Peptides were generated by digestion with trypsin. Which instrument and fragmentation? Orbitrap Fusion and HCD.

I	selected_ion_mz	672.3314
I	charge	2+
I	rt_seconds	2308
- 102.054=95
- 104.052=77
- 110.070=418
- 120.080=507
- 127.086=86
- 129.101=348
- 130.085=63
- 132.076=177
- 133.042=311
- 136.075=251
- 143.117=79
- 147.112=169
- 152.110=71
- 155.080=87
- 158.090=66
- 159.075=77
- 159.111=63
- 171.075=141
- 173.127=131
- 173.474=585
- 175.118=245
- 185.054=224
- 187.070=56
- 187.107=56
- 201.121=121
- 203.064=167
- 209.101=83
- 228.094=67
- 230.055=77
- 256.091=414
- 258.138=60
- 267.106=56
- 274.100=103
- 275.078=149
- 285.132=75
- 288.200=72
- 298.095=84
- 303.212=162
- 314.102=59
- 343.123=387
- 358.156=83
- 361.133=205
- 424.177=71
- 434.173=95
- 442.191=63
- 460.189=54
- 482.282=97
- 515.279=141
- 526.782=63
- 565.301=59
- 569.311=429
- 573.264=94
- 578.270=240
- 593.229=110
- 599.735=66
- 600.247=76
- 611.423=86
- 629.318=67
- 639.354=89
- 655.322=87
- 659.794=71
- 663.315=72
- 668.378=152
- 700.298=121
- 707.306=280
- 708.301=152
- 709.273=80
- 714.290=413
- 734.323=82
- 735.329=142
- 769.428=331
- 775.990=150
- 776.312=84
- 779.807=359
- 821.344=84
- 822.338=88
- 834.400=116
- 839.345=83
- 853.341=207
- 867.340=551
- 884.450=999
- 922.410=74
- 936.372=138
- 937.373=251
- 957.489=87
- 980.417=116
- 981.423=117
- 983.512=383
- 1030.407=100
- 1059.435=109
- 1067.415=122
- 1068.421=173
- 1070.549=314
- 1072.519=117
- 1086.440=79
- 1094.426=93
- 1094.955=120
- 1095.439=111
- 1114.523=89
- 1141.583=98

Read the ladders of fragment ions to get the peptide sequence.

Neutral precursor mass: 1342.648 Da, from m/z 672.3314 at charge 2+.

Stepping through the y ions from the C-terminus, beginning from water plus a proton (19.018):
y1 175.118: +156.100 = R
y2 288.200: +113.082 = L/I
y4 482.282: +194.082 = possibly G + H
y5 569.311: +87.029 = S
y6 668.378: +99.067 = V
y7 769.428: +101.050 = T
y8 884.450: +115.022 = D
y9 983.512: +99.062 = V
y10 1070.549: +87.037 = S
y11 1141.583: +71.034 = A
Whole peptide (MH+) minus the last y ion: 202.07 = possibly A + M, or D + S

Series: b; read from: N-terminus; start: a proton (1.007):
b2 203.064: +202.057 = possibly D + S
b3 274.100: +71.036 = A
b4 361.133: +87.033 = S

Reading, N- to C-terminus: [202.057 Da]ASVDTVS[194.082 Da]LR (unresolved stretches are given as masses). Mass does not tell L from I, so L stands for either.

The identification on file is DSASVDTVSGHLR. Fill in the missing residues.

202.057 Da is DS, whose residues add up to 202.059.
194.082 Da is GH, whose residues add up to 194.080.
Peptide mass: 1342.648 Da (calculated).

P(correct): 0.99
Labelled peaks:
110.070  immonium H
158.090  y1-NH3+
175.118  y1+
185.054  b2-H2O+
203.064  b2+
256.091  b3-H2O+
274.100  b3+
288.200  y2+
343.123  b4-H2O+
361.133  b4+
442.191  b5-H2O+
482.282  y4+
569.311  y5+
663.315  prec-H2O++
668.378  y6+
769.428  y7+
884.450  y8+
983.512  y9+
1070.549  y10+
1141.583  y11+